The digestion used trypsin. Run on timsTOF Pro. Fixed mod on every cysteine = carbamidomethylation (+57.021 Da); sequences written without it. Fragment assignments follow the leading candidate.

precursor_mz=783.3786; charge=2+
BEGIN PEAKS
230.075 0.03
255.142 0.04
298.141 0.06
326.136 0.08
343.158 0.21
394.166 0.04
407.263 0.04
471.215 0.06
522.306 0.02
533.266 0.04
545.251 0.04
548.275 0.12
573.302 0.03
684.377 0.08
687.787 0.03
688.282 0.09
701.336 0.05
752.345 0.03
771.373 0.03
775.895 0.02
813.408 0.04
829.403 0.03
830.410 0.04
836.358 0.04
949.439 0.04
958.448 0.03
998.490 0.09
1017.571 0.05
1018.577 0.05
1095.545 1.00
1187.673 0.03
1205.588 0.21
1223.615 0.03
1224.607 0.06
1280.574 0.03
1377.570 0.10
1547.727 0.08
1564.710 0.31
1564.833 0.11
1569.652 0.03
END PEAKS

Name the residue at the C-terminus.
Lysine (K)

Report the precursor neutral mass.
1564.743 Da; that is (m/z − 1.00728) times 2.

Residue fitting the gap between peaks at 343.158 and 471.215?
Gap of 128.057 observed, consistent with residue mass 128.059 for glutamine (Q).

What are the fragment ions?
  230.08 b2
  326.14 b3-NH3
  343.16 b3
  407.26 y3
  471.22 b4
  548.28 y9(2+)
  684.38 y5
  813.41 y6
  998.49 y8
  1095.55 y9
  1205.59 y10-H2O
  1223.62 y10

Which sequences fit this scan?
- DNIQPGQEYNFLK (0.90)
- DNIQPGQEYNFIK (0.10)
These differ only by I and L, which have the same mass.

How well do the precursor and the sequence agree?
The calculated m/z comes out at 783.3834, for an error of -6.1 ppm.

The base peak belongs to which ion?
m/z 1095.545 is y9: the last 9 residues (PGQEYNFLK), charge 1+.

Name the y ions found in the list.
y3, y5, y6, y8, y9 and y10.

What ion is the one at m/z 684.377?
The ion y5 gives the peak at m/z 684.377; it corresponds to the last 5 residues (YNFLK), charge 1+.